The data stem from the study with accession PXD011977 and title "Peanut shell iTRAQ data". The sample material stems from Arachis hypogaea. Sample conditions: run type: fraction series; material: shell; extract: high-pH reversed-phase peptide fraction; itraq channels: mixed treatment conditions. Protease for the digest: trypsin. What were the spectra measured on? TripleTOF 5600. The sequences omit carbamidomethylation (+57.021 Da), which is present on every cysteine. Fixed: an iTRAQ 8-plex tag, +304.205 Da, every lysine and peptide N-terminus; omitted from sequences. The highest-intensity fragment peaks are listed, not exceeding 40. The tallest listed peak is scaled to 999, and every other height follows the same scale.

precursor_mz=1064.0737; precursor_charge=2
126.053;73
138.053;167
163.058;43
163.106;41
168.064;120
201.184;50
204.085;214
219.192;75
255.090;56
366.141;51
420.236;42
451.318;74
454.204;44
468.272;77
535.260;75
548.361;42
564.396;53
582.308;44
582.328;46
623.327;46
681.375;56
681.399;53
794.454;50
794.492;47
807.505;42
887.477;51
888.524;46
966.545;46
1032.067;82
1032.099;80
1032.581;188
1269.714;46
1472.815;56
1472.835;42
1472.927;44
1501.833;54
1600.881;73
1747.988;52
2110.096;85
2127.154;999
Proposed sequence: YNVLM[Oxidation]IADEIQTGLAR (90%)
Mods: oxidation on M5; Molecular formula: C86[13C]7H155N24[15N]O29S; Theoretical neutral mass: 2126.1348 Da; Share of listed intensity explained: 34%; Bonds covered: 4 of 15; Neutral mass: 2126.133 Da; Stretches of unproven order: L4-D8, E9-R16
What each peak is: 468.27 [b1]; 582.33 [b2]; 681.40 [b3]; 887.48 [y8]; 2127.15 [p]